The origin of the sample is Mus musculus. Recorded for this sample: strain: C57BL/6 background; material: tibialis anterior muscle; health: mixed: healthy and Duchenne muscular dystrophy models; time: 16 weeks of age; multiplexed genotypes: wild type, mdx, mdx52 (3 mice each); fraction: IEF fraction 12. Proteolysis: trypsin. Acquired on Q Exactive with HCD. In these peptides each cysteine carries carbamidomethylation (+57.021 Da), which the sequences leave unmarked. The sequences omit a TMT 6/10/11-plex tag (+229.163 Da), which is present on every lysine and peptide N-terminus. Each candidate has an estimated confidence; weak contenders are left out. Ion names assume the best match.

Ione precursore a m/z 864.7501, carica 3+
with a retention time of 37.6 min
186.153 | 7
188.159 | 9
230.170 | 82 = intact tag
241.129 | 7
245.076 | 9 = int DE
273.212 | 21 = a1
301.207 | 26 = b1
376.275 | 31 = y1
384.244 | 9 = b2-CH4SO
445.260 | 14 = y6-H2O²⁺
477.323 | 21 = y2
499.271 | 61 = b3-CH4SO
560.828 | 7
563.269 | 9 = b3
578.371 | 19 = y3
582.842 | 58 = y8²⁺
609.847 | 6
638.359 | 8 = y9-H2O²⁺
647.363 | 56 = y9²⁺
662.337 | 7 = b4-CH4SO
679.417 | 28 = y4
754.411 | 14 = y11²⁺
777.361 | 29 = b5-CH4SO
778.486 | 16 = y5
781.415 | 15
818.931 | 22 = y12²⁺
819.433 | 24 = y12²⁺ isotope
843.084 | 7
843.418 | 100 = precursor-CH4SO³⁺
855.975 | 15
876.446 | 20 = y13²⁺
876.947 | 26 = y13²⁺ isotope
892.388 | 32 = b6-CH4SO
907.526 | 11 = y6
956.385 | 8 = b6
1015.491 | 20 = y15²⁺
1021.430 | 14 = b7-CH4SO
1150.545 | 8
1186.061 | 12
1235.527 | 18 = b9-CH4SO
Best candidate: AM(ox)N(deam)YDDEVDETREVTTTK
Conf.: 0.99
Modified residues: oxidation on M2 and deamidation on N3; Theoretical neutral mass: 2591.2314 Da; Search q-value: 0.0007